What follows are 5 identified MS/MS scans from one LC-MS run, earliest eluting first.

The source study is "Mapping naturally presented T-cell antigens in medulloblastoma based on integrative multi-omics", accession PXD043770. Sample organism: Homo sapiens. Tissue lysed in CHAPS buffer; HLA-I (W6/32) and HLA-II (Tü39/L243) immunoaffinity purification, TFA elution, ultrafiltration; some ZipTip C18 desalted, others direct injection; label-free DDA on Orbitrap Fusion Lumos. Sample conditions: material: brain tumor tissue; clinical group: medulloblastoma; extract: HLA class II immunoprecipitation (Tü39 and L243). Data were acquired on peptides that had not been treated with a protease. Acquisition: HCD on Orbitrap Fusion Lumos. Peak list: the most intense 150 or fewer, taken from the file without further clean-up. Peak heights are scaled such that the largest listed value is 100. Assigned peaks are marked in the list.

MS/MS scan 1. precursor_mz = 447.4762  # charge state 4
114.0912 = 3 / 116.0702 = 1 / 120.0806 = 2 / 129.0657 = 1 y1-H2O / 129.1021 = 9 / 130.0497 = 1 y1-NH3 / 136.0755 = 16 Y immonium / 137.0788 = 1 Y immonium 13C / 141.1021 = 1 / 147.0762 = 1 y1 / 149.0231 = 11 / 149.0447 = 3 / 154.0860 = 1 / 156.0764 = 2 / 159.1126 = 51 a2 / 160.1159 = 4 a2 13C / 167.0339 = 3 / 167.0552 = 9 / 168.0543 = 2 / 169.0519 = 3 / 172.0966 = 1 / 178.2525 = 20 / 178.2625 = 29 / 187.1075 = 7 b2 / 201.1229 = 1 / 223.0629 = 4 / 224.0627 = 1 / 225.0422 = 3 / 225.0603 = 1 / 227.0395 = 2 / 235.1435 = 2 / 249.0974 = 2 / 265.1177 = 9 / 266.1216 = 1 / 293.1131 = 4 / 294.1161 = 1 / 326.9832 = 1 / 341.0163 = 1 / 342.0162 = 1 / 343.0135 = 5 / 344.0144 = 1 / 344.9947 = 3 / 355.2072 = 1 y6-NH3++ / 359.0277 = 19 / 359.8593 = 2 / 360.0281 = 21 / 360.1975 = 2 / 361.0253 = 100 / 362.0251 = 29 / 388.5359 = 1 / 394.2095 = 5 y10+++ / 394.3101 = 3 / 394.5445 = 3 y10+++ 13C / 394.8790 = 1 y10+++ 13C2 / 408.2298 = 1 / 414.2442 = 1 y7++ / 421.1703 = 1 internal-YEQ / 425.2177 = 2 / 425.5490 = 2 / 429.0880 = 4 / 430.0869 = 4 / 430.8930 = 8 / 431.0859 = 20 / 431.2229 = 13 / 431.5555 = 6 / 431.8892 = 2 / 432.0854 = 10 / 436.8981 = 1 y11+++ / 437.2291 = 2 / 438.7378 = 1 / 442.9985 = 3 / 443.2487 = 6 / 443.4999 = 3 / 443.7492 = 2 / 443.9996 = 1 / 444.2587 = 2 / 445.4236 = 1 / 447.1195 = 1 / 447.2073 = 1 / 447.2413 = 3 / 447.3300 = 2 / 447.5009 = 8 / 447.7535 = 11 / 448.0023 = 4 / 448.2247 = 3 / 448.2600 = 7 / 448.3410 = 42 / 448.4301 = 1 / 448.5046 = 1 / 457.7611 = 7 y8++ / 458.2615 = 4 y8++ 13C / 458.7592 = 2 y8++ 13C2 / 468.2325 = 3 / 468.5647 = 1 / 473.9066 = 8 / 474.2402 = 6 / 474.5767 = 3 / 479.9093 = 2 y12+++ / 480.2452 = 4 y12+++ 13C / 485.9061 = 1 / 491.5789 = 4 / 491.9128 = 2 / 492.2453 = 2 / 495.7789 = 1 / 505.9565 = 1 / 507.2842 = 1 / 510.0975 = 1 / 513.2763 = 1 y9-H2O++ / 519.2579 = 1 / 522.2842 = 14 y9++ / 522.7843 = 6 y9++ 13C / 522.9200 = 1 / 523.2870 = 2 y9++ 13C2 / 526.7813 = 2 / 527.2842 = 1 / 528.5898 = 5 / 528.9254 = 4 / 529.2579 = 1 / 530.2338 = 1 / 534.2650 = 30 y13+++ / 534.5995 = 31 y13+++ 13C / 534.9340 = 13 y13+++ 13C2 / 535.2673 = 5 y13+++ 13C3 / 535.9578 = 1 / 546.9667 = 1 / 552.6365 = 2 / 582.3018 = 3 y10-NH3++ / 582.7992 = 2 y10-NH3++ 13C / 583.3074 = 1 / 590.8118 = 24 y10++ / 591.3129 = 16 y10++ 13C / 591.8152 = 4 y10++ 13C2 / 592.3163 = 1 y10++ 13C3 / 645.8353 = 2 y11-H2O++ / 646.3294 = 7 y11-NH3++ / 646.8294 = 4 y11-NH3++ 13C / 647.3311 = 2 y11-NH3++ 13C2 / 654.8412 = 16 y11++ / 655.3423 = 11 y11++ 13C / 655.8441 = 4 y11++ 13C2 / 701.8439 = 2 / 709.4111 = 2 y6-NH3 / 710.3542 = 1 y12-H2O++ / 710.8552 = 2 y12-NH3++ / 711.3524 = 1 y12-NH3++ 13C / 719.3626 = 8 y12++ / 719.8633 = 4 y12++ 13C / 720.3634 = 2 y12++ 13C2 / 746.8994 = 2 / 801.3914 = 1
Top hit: SVYEQHESTPLRGRQ
Assignment confidence: strong, 90%
Molecular formula: C75H119N25O26

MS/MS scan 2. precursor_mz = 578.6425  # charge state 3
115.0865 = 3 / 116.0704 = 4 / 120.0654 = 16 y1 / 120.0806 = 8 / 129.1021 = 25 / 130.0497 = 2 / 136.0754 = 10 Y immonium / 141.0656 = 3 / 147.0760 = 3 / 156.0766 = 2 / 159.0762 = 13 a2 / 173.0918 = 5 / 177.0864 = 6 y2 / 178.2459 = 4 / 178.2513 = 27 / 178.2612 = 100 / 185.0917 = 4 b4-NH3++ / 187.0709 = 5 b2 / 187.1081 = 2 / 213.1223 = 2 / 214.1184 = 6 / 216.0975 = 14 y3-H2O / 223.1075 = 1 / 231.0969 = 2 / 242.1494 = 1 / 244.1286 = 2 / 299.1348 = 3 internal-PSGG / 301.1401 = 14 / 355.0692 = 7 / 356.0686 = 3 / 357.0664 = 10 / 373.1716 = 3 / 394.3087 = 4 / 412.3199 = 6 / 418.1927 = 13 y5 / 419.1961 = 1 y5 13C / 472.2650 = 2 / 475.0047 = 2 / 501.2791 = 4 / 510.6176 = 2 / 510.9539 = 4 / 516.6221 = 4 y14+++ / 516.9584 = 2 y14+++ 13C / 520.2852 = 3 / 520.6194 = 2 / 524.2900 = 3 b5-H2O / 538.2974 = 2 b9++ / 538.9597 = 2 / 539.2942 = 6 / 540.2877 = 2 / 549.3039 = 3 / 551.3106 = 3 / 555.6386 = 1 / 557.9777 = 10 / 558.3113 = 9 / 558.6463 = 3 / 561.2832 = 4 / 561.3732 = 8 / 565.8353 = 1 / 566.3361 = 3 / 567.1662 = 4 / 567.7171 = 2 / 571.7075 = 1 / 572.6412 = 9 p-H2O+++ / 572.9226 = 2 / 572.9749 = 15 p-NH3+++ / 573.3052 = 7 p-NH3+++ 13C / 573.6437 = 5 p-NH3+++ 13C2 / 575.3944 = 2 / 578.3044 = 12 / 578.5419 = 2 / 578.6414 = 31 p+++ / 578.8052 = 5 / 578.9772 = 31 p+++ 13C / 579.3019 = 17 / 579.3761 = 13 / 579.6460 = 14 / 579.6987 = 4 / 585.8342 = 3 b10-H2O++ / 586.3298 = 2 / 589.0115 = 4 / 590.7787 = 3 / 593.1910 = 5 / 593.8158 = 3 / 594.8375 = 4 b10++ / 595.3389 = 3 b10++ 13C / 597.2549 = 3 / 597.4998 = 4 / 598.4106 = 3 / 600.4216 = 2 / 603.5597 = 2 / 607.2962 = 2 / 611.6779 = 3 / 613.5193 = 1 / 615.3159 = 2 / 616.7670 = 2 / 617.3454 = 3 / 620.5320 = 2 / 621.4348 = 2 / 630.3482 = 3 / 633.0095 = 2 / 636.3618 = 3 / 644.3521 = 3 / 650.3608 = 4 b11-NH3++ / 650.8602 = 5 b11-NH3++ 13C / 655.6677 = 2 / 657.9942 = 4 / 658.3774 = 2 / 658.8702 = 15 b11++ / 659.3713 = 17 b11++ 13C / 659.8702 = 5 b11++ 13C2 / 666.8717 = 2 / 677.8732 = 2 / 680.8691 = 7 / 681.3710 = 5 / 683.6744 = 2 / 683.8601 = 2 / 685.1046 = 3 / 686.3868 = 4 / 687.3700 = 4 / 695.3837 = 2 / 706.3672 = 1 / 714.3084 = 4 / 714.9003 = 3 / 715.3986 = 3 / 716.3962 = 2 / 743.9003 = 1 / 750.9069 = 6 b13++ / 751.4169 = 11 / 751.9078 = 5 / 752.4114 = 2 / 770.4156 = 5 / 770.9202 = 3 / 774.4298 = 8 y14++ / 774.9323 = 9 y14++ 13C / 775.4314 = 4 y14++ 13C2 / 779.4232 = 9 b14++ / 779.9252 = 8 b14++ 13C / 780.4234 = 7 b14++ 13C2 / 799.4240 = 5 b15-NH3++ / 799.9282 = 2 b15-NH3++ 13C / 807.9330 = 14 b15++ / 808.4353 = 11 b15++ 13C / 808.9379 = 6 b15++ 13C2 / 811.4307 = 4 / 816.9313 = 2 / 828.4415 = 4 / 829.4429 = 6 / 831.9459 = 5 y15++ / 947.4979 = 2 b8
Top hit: ADAKRYIEKIQPSGGT
Assignment confidence: very strong, 99%
Molecular formula: C75H124N22O25

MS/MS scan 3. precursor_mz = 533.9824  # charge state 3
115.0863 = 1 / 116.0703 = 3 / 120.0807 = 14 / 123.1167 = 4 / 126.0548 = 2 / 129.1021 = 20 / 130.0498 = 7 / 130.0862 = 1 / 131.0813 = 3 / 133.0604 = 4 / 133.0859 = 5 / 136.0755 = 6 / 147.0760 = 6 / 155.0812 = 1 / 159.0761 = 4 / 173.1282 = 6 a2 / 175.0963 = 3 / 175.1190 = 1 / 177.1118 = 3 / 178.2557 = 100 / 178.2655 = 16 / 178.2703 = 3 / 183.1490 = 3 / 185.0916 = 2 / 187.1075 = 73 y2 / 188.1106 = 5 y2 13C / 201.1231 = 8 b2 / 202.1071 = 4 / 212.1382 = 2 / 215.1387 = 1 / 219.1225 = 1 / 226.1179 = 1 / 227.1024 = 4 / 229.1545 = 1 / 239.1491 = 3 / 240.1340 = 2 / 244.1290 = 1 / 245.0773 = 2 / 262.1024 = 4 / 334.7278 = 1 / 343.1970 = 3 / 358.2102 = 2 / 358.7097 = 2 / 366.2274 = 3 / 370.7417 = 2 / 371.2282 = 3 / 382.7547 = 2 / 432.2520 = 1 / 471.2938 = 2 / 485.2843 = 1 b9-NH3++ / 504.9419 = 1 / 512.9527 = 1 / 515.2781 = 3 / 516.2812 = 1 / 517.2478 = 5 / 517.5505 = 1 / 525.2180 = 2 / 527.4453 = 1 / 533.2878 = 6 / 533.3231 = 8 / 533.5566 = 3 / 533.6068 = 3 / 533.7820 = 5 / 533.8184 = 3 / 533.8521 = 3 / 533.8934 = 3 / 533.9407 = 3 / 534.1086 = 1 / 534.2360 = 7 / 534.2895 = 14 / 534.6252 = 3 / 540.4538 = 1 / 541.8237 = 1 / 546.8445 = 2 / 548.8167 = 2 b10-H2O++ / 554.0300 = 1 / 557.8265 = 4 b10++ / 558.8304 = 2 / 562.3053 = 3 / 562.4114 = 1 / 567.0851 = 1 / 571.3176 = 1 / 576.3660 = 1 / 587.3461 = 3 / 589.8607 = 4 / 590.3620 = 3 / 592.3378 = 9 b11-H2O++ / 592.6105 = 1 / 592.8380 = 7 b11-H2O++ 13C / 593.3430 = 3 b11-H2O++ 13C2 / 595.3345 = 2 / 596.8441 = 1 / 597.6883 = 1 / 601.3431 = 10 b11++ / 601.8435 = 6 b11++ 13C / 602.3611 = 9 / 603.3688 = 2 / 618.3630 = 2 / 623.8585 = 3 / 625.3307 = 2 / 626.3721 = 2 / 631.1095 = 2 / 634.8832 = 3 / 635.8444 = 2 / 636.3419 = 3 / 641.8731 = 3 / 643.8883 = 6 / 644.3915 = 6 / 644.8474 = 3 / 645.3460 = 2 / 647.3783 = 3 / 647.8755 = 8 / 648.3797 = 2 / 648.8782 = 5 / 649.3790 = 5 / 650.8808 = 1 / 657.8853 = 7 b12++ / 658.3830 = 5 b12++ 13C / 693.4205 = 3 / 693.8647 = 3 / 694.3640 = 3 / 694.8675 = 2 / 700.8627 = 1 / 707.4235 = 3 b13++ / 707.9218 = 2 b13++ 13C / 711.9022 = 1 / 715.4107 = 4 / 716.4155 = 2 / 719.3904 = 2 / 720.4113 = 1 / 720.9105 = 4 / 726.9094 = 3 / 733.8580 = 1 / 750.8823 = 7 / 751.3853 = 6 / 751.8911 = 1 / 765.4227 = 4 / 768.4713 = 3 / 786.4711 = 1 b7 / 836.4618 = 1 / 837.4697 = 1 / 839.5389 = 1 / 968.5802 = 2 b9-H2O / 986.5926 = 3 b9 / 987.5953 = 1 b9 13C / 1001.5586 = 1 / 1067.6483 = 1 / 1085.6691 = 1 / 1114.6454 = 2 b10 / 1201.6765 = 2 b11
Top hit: LSEKKISSIQSIVPA
Assignment confidence: very strong, 99%
Molecular formula: C71H126N18O23

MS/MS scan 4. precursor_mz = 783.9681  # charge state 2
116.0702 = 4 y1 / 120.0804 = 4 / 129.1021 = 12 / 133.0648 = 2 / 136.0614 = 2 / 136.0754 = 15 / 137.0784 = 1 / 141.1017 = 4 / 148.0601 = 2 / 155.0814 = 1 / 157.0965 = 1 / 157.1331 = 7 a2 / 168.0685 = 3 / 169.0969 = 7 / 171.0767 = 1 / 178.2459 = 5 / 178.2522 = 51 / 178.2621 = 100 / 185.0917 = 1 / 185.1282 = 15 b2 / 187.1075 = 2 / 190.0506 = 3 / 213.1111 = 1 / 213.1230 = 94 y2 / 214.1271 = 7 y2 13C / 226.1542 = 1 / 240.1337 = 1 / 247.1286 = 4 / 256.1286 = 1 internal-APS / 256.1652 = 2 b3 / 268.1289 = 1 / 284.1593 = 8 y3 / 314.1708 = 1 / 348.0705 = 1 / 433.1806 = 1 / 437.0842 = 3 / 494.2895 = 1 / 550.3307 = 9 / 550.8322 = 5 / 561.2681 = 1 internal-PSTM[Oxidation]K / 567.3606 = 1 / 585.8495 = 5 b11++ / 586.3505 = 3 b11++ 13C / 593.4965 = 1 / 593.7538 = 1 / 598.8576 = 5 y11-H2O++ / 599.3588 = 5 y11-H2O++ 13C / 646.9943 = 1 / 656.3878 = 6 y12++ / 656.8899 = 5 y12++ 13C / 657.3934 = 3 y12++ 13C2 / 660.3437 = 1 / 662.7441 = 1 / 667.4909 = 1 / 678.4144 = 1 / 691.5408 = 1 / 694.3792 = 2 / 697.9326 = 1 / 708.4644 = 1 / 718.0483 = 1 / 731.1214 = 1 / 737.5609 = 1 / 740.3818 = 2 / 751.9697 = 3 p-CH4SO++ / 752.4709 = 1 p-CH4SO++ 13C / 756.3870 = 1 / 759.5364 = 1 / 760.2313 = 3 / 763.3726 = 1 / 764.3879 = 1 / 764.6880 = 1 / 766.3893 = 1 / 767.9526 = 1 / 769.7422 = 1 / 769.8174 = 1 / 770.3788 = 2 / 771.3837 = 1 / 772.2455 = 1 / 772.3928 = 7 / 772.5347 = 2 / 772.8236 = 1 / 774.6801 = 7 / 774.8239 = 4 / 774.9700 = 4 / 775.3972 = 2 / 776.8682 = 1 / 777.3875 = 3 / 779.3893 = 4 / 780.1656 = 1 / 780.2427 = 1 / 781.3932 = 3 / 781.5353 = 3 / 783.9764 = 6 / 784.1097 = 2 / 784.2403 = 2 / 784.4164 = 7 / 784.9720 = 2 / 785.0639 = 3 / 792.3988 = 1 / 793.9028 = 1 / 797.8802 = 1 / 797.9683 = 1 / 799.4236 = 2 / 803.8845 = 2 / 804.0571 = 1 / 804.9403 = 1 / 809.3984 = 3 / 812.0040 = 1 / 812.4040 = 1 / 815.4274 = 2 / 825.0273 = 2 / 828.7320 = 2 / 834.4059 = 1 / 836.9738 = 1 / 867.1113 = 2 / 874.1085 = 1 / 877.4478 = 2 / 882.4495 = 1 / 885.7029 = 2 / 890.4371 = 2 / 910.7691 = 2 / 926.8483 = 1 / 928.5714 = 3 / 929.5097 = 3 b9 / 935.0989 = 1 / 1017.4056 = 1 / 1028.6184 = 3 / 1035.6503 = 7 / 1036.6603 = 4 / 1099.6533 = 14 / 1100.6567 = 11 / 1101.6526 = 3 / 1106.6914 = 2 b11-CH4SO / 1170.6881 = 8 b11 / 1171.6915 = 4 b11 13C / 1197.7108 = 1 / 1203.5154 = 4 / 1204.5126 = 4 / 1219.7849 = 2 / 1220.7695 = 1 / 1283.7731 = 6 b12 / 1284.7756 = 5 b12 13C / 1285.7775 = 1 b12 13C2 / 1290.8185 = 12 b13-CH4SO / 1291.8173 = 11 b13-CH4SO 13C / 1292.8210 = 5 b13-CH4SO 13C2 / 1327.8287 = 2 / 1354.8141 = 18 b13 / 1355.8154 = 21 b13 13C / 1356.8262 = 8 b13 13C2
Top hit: ALAPSTM[Oxidation]KIKIIAPP
Assignment confidence: very strong, 99%
Molecular formula: C72H127N17O19S

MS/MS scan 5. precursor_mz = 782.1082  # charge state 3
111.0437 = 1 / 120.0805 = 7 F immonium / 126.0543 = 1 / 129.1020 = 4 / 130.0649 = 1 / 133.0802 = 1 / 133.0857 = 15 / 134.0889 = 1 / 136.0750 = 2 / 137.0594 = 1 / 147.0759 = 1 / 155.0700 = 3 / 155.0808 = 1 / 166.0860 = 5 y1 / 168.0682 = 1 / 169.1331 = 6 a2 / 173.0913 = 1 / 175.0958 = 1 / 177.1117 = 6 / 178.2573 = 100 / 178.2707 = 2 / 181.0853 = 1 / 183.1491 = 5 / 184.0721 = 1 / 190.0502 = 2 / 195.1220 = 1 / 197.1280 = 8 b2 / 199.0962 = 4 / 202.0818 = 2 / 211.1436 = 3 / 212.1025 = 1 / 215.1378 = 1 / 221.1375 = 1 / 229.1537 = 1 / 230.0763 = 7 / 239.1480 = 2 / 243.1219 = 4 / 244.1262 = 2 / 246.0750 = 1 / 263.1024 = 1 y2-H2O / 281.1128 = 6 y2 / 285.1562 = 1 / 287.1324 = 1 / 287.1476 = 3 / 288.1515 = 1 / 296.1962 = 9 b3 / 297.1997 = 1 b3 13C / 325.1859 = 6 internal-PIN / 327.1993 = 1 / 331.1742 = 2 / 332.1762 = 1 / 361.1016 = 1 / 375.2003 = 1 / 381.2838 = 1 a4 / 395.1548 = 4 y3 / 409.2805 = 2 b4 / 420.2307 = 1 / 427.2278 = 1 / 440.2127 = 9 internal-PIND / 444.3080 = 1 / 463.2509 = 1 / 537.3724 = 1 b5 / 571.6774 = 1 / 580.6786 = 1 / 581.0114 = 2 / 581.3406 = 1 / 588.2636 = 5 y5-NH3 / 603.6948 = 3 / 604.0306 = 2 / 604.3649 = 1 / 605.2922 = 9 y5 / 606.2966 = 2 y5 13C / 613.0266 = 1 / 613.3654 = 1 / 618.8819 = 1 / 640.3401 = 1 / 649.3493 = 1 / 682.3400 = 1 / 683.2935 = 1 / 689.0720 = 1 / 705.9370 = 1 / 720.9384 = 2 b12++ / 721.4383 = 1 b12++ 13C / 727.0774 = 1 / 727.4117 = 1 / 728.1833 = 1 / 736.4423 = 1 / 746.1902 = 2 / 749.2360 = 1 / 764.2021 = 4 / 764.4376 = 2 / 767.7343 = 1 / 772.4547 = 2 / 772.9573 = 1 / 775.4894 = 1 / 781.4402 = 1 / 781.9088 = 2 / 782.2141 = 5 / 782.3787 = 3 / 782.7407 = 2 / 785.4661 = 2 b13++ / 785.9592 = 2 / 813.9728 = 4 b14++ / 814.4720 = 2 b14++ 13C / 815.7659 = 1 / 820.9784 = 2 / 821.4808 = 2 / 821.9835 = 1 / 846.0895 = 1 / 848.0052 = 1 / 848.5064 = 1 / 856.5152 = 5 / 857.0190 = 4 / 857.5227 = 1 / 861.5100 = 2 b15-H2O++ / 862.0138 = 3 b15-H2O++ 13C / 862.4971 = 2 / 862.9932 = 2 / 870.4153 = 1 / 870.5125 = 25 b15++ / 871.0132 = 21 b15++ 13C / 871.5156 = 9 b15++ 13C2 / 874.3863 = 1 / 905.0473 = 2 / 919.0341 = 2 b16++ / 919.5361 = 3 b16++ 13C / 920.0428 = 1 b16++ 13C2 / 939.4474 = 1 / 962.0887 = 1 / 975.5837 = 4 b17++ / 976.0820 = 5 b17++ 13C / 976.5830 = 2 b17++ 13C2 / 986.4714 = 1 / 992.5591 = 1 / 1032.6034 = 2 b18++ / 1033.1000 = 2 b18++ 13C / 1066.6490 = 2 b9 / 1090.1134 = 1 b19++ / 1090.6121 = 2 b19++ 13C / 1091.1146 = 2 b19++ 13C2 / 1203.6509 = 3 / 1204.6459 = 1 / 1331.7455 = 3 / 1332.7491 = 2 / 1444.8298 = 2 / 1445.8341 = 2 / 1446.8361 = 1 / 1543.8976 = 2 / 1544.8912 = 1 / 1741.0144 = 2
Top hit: PVVIKNKTWKFVEGLPINDF
Assignment confidence: very strong, 99%
Molecular formula: C113H174N26O28